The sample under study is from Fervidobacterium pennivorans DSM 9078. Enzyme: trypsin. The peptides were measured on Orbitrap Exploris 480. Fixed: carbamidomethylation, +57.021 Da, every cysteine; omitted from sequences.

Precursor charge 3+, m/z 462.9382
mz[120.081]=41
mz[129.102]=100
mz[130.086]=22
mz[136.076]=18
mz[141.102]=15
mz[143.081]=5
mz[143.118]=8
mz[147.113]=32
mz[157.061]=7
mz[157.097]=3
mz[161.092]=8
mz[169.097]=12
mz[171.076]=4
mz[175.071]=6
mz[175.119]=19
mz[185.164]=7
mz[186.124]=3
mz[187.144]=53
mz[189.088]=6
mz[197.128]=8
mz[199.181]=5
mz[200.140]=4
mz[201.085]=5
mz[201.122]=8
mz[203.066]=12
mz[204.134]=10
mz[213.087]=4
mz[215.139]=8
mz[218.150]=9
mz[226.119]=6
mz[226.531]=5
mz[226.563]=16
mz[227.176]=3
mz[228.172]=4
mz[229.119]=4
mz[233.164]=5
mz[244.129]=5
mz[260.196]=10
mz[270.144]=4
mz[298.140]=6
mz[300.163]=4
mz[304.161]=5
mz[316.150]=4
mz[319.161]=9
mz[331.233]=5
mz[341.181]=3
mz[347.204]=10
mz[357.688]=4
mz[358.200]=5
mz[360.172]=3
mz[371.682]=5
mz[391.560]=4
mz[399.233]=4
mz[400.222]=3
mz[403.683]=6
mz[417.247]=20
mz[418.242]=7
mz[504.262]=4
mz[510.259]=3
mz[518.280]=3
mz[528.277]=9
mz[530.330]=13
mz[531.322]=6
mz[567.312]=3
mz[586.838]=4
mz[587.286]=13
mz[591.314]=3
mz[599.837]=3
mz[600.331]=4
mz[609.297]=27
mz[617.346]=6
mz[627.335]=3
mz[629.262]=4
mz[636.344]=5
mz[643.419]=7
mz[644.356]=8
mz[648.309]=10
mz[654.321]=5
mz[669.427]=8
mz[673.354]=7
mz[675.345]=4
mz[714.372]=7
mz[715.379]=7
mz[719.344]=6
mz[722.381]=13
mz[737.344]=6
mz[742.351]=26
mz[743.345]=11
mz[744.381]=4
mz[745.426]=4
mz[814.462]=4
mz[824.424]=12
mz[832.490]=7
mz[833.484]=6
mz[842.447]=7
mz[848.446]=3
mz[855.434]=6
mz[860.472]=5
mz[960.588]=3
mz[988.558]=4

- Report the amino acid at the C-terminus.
  K = lysine.

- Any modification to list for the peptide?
  Modifications to report: none.

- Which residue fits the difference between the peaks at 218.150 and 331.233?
  With a residue mass of 113.084, leucine or isoleucine (L/I) matches the gap of 113.083.

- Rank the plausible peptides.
  TIPDKYGPAIIAK (0.99)

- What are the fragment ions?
  129.102 = y(1)-18 | 187.144 = a(2) | 147.113 = y(1) | 130.086 = y(1)-17 | 136.076 = Imm-Y | 218.150 = y(2) | 201.122 = y(2)-17 | 215.139 = b(2) | 197.128 = b(2)-18 | 669.427 = y(7) | 832.490 = y(8) | 226.119 = internal-GPA | 331.233 = y(3) | 391.560 = y(11)^3 | 586.838 = y(11)^2 | 200.140 = y(2)-18 | 960.588 = y(9) | 341.181 = internal-PDK
Further peaks fit a co-eluting peptide: RIEEFFEKYK (3+, m/z 463.58): 399.233 = b(3) | 528.277 = b(4) | 567.312 = y(4) | 675.345 = b(5)